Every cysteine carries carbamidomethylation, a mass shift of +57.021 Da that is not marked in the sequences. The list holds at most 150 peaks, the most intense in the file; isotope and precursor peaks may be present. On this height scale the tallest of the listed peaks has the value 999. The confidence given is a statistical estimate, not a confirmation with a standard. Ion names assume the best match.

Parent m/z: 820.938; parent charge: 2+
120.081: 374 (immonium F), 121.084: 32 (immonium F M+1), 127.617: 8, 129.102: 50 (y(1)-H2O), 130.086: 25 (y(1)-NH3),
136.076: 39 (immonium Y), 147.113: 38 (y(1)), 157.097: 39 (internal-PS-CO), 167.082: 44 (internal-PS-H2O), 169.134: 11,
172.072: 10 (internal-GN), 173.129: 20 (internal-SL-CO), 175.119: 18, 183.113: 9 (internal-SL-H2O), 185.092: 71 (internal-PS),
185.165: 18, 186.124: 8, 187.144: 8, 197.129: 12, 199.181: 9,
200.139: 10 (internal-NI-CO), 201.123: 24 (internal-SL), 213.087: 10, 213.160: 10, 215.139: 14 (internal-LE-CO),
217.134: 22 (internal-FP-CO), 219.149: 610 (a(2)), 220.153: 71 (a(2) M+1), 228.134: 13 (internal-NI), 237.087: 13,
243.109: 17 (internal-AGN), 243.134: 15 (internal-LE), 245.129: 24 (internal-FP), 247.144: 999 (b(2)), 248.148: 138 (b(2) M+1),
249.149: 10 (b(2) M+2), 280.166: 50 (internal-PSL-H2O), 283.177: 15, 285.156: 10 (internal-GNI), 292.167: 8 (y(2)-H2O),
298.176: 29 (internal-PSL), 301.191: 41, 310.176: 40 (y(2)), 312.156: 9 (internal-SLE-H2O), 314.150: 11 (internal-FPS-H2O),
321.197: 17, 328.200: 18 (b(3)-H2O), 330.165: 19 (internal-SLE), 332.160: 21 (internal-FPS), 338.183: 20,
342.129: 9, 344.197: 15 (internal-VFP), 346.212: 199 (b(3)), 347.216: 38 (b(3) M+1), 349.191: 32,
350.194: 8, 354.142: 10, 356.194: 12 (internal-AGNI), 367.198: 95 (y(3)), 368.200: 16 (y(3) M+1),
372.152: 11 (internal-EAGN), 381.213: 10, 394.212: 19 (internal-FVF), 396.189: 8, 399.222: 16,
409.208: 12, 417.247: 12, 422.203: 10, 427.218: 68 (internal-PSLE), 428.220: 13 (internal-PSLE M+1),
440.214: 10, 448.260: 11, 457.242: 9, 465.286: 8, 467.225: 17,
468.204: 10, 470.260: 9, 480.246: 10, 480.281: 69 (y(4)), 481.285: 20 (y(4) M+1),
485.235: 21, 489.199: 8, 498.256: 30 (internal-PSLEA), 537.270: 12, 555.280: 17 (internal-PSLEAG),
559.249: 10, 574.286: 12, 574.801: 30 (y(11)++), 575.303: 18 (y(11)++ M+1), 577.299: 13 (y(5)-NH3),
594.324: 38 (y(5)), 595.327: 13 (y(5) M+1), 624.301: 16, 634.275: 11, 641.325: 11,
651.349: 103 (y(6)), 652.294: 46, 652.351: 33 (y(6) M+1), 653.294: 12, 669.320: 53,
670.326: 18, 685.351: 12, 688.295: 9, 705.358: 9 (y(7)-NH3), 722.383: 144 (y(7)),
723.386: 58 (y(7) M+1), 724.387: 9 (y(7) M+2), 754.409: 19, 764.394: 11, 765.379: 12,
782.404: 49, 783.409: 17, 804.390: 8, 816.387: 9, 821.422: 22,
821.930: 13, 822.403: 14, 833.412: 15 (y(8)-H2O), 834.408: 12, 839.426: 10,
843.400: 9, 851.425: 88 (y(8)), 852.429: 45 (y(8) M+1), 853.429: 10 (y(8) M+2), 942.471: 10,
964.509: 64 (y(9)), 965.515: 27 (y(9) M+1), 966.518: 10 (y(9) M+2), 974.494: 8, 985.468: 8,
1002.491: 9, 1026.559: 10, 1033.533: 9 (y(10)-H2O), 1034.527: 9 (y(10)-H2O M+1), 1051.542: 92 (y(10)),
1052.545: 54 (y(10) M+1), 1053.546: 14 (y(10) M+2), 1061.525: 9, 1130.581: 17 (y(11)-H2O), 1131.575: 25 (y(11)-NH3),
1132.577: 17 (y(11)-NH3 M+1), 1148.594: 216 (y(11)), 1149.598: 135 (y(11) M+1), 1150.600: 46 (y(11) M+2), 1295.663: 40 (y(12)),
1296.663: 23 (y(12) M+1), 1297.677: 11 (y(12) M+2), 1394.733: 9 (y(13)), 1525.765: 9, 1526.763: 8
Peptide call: VFVFPSLEAGNIGYK
Chance of being right: 99%
Mods: none
Formula: C79H117N17O21
Calculated monoisotopic mass: 1639.8610 Da
Backbone bonds with an ion: 13 of 14
Source protein: Phosphate acetyltransferase (pta, P65862)
Observed mass: 1639.861 Da
Specificity: one end was not made by the enzyme
Order not shown by the fragments: V1-F2

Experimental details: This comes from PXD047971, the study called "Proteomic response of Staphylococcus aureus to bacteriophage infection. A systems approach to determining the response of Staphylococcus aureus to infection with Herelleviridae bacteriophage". Sample origin: Staphylococcus aureus. Experimental condition: strain: SA191REV (sequence type 239); material: cells; medium: LB. The digestion used trypsin. The mass spectrometer used for acquisition was Q Exactive HF.